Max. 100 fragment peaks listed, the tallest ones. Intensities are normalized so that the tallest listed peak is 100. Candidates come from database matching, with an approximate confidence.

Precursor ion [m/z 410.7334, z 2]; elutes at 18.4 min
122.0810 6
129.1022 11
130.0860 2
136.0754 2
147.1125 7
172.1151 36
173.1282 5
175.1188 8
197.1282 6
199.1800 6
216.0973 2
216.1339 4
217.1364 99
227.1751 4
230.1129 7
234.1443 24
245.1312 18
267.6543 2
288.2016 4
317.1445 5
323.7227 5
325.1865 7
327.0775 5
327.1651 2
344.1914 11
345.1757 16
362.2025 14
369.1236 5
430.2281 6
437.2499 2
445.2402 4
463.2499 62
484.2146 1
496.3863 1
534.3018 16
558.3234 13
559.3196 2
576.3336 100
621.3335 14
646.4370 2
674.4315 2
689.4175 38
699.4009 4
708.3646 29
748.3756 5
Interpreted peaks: 147.11 = y1 +K | 234.14 = y2 +S | 362.20 = y3 +Q | 463.25 = y4 +T | 576.33 = y5 +I | 689.42 = y6 +L | 245.13 = b2 +ML | 129.10 = y1-H2O | 130.09 = y1-NH3 | 216.13 = y2-H2O | 344.19 = y3-H2O | 345.18 = y3-NH3 | 445.24 = y4-H2O | 558.32 = y5-H2O | 217.14 = a2 | 199.18 = int LI-CO | 216.10 = int QS | 227.18 = int LI | 230.11 = int TQ | 317.14 = int TQS | 430.23 = int ITQS
Candidate peptides:
1. MLITQSK 99%
Mods: none | Elemental formula: C35H65N9O11S | Error: -0.2 ppm | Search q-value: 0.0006 | Precursor neutral mass: 819.452 Da | Residues whose order the peaks leave open: none

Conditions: The sample was sourced from Spironucleus salmonicida. The study looks at the endocytic system of Giardia lamblia and related metamonads, including clathrin heavy chain (CHC) and light chain across lineages. For Spironucleus salmonicida, HA-tagged CHC interactors were identified by native (non-cross-linked) co-immunoprecipitation, with co-IPs from non-transgenic wild-type parasites as controls. Sample conditions: extract: native anti-HA co-immunoprecipitation eluate. Digestion protease: trypsin. MS used: Orbitrap Fusion Lumos.